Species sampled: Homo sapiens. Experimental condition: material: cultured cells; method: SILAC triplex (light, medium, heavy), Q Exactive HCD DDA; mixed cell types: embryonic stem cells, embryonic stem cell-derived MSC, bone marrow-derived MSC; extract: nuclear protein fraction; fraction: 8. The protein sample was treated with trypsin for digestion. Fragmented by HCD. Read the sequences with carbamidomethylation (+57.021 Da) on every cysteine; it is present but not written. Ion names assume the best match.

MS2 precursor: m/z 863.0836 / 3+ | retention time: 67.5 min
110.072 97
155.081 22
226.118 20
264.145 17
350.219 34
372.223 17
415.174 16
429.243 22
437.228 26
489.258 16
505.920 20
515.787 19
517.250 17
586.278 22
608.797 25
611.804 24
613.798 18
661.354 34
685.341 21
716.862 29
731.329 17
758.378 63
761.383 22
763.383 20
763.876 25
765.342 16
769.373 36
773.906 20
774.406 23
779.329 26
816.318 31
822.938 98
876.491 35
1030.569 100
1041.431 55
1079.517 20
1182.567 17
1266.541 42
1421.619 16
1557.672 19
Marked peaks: 372.223 is y4 | 429.243 is y5 +G | 876.491 is y10 | 1030.569 is y12 +PG | 515.787 is y12^2+ | 661.354 is y15^2+ +PGH | 773.906 is y18^2+ +PGA | 816.318 is b8 | 1041.431 is b11 +PGA | 1266.541 is b14 +PGA | 1557.672 is b17 +PGH | 716.862 is y17-NH3^2+ | 155.081 is internal PG | 226.118 is internal PGA | 517.250 is internal PGAPGH | 110.072 is immonium H | 774.406 is y18^2+ iso1
Candidate: (carb)-GDRGENGSPGAPGAPGHPGPPGPVGPAGK, 0.90
Modifications: carbamylation on the N-terminus | Calculated monoisotopic mass: 2586.2324 Da | Mass error: -1.3 ppm | Backbone bonds with an ion: 7 of 28 | Protein: Collagen alpha-1(III) chain (COL3A1, P02461) | Protein positions: 1032-1060 | Taxon: Homo sapiens | Order not shown by the fragments: G1-S8, P9-A11, P12-A14, P15-H17, P18-G19, P20-V24, P26-K29